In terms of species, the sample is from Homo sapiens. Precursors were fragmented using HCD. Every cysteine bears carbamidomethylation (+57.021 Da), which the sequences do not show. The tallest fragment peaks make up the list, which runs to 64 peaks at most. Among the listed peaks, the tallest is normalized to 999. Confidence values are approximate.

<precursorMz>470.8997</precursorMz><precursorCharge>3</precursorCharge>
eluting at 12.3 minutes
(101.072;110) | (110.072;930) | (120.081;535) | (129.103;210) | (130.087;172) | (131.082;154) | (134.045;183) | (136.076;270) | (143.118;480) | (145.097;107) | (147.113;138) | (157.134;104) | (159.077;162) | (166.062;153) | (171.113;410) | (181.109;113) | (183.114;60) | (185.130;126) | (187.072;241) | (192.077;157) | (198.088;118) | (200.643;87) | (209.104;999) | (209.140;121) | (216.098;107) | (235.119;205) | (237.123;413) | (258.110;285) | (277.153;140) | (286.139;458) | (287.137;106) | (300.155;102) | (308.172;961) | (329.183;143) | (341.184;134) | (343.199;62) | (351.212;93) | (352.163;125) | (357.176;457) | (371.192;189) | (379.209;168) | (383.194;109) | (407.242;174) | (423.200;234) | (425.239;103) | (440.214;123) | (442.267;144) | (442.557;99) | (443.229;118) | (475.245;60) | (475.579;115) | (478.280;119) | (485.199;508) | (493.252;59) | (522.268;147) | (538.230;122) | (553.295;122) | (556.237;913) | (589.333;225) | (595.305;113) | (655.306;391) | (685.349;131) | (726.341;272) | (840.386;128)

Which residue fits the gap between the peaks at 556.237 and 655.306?
The residue matching the gap of 99.069 is valine (V), residue mass 99.068.

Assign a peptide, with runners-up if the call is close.
VADALTNAVAHVDD - very strong

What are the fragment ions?
134.045 y1 +D | 485.199 y4 +HVD | 556.237 y5 +A | 655.306 y6 +V | 726.341 y7 +A | 840.386 y8 +N | 171.113 b2 +VA | 286.139 b3 +D | 357.176 b4 +A | 685.349 b7 +LTN | 538.230 y5-18 | 553.295 b6-18 | 143.118 a2 | 329.183 a4 | 258.110 internal-ADA | 287.137 internal-TNA | 300.155 internal-DAL | 308.172 internal-VAH | 352.163 internal-HVD | 371.192 internal-ADAL | 379.209 internal-AVAH | 407.242 internal-VAHV | 423.200 internal-AHVD | 110.072 imm. H

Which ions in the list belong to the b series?
b2, b3, b4 and b7.